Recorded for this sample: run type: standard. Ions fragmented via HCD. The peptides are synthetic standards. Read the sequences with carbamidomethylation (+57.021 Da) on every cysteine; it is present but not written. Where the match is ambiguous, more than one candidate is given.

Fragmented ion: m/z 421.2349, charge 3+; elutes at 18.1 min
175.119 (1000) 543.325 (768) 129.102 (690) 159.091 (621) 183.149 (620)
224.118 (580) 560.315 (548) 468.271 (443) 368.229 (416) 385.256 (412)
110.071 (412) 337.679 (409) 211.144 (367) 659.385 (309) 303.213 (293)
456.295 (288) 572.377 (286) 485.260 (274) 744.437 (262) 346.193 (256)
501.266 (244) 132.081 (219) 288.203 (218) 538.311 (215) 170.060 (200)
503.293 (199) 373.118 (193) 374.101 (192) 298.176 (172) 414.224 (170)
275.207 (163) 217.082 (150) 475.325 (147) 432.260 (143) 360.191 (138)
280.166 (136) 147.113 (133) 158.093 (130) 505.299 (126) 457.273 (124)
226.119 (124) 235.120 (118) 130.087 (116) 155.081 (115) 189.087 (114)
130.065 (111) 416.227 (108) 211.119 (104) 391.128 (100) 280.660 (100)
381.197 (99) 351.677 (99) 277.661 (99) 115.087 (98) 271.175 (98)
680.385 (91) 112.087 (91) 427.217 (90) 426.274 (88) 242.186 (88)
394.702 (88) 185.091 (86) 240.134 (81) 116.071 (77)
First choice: WARAPHSAPLR
Confidence: almost certain
Monoisotopic mass: 1260.6840 Da | Precursor error: -0.9 ppm | Neutral mass: 1260.683 Da | Order not shown by the fragments: A2-R3
Fragment assignments: 175.119 [y1 +R], 288.203 [y2 +L], 385.256 [y3 +P], 456.295 [y4 +A], 543.325 [y5 +S], 680.385 [y6 +H], 538.311 [y10²⁺], 414.224 [b3 +WAR], 485.260 [b4 +A], 360.191 [b6²⁺ +PH], 158.093 [y1-NH3], 271.175 [y2-NH3], 368.229 [y3-NH3], 416.227 [y8-NH3²⁺], 351.677 [b6-NH3²⁺], 394.702 [b7-H2O²⁺], 110.071 [imm. H], 112.087 [imm. R-NH3], 159.091 [imm. W]